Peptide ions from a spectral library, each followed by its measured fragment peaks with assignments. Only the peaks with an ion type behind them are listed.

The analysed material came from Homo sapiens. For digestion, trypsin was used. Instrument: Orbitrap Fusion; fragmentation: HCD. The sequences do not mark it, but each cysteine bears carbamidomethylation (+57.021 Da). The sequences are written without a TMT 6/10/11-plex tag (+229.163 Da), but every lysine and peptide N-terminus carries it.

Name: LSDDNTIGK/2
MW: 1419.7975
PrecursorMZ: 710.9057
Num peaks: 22
230.170 100 cleaved tag
315.260 16 a1
343.254 22 b1
376.275 20 y1
430.283 9 b2
433.298 45 y2
545.312 28 b3
647.430 11 y4
660.338 32 b4
701.899 10 precursor-H2O 2+
702.407 11 precursor-H2O 2+ 13C
761.471 25 y5
774.382 9 b5
847.430 11 a6
857.420 5 b6-H2O
875.424 20 b6
876.493 14 y6
960.512 7 a7
988.512 9 b7
991.526 5 y7
1045.532 6 b8
1078.554 21 y8
Reliability: 0.99

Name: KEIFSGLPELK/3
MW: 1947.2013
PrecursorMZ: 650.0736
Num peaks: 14
120.080 7 immonium F
230.169 61 cleaved tag
358.231 5 y4 2+
358.736 9 b2 2+
376.275 100 y1
415.280 6 b3 2+
488.813 6 b4 2+
489.362 13 y2
532.330 6 b5 2+
560.842 17 b6 2+
617.383 5 b7 2+
618.398 9 y3
715.458 23 y4
1120.671 5 b6
Reliability: 0.99

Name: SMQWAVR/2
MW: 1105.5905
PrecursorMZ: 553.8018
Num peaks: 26
143.117 8 AV-CO internal
158.092 23 y1-NH3
159.091 50 immonium W
171.112 4 AV internal
175.118 100 y1
230.169 73 cleaved tag
257.160 12 y2-NH3
258.122 5 WA internal
260.106 6 MQ internal
274.185 7 y2
289.206 7 a1
317.200 14 b1
328.196 6 y3-NH3
345.222 6 y3
420.244 5 a2
448.242 19 b2
514.277 4 y4-NH3
531.304 6 y4
548.304 10 a3
576.299 71 b3
659.362 5 y5
734.382 13 a4
762.378 45 b4
790.404 10 y6
805.425 9 a5
833.417 35 b5
Reliability: 0.99